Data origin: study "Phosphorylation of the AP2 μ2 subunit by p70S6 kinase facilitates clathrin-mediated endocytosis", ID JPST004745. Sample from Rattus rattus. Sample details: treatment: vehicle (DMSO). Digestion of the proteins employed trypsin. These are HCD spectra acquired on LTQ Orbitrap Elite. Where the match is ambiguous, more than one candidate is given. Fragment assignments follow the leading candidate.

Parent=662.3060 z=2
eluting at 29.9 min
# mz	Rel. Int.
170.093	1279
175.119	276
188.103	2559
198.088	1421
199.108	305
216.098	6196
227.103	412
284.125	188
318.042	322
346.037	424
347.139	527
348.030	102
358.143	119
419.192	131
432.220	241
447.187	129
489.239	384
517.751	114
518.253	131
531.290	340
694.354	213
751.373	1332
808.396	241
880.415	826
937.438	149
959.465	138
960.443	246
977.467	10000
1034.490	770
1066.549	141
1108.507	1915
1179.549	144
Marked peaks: 175.119 y1, 432.220 y3, 531.290 y4, 694.354 y5, 751.373 y6, 880.415 y7, 977.467 y8, 489.239 y8^2, 1108.507 y9, 1179.549 y10, 216.098 b2, 347.139 b3, 959.465 y8-18, 960.443 y8-17, 198.088 b2-18, 188.103 a2, 199.108 PE-28 internal, 227.103 PE internal, 284.125 PEG internal, 358.143 MPE internal, 447.187 PEGY internal
Candidate sequences: {"[+57.0215]-SAMPEGYVQER": "high, 90%"}
Chemical formula: C55H86N16O20S
Calculated mass: 1322.5925 Da
Precursor error: +3.7 ppm
Intensity explained: 88%
Bonds covered: 9 of 10
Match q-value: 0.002
From protein: Green fluorescent protein (GFP, P42212)
Location: 86-96
Measured neutral mass: 1322.597 Da
Order not fixed by the main ion series: Q9-E10